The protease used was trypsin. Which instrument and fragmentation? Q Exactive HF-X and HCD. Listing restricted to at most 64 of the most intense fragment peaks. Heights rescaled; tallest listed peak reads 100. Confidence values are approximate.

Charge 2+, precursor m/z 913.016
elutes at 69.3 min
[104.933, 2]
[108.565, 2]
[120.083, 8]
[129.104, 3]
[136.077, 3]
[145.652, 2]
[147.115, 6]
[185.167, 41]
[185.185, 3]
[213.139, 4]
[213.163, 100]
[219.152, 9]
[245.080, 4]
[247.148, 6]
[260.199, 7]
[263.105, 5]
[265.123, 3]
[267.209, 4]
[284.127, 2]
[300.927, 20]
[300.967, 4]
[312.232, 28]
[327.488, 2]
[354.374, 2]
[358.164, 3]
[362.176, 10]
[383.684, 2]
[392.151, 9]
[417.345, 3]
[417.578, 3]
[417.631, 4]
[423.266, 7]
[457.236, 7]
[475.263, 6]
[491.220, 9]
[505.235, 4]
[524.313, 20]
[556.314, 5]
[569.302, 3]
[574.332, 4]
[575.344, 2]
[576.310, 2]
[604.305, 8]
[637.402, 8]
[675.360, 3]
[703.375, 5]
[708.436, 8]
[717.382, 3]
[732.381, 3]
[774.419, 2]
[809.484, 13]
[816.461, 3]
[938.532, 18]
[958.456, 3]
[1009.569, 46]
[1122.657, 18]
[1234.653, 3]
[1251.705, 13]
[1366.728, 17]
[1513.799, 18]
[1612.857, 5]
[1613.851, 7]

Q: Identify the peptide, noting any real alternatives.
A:
1. VLVFDEIAETAITYLK | 0.99

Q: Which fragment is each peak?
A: 120.083 immonium F, 129.104 y1-18, 136.077 immonium Y, 147.115 y1, 185.167 a2, 213.163 b2, 219.152 internal VF-28, 245.080 internal DE, 247.148 internal VF, 260.199 y2, 263.105 internal FD, 265.123 internal TY, 312.232 b3, 358.164 internal DEI, 362.176 internal VFD, 392.151 internal FDE, 423.266 y3, 475.263 internal LVFD, 491.220 internal VFDE, 505.235 internal FDEI, 524.313 y4, 574.332 b5, 637.402 y5, 675.360 y12-17^2, 703.375 b6, 708.436 y6, 809.484 y7, 816.461 b7, 938.532 y8, 1009.569 y9, 1122.657 y10, 1251.705 y11, 1366.728 y12, 1513.799 y13, 1612.857 y14, 1613.851 y14 13C

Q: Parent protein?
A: Hydroxyacid dehydrogenase (KII88_01890, A0AB35FXJ3, Leuconostoc gelidum), residues 4 to 19 (other genes whose proteins hold it: 1).